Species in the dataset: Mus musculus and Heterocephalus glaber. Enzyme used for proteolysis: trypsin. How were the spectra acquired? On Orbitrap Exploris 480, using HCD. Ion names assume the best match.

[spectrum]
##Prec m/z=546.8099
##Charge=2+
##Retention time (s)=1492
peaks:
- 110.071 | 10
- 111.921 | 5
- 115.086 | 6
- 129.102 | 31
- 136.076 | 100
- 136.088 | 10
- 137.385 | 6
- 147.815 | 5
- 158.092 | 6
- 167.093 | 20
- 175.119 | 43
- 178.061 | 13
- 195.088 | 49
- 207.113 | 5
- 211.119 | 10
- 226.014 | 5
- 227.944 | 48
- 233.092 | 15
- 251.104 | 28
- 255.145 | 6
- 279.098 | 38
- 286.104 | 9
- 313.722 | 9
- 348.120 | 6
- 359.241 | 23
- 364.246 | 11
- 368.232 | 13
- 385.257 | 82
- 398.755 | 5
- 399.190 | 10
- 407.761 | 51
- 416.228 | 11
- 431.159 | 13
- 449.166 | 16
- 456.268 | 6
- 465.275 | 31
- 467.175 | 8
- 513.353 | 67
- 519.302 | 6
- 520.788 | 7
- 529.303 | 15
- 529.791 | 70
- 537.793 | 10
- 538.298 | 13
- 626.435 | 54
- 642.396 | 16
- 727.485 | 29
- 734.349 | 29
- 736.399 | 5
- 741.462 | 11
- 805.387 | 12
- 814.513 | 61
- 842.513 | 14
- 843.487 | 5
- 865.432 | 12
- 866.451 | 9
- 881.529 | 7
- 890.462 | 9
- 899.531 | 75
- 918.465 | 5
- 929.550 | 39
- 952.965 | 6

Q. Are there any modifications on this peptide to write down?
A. No modification to report.

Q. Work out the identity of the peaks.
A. 136.08 (imm(Y)) | 385.26 (y3+) | 513.35 (y4+) | 814.51 (y7+) | 626.44 (y5+) | 407.76 (y7++) | 175.12 (y1+) | 929.55 (y8+) | 279.10 (b2+) | 465.28 (y8++) | 727.49 (y6+) | 251.10 (a2+) | 449.17 (b4-H2O+) | 368.23 (y3-NH3+) | 538.30 (p-NH3++) | 364.25 (y6++) | 313.72 (y5++) | 467.18 (b4+) | 348.12 (b3-H2O+) | 158.09 (y1-NH3+) | 456.27 (y8-H2O++) | 398.76 (y7-H2O++)

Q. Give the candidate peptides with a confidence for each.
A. YDSTLKPLR (confidence 0.90)
Probably co-isolated: GHGTVLLSGPR, charge 2, m/z 547.31; its peaks: 195.09 (b2+) | 416.23 (y4+) | 642.40 (y6+) | 741.46 (y7+) | 842.51 (y8+) | 899.53 (y9+)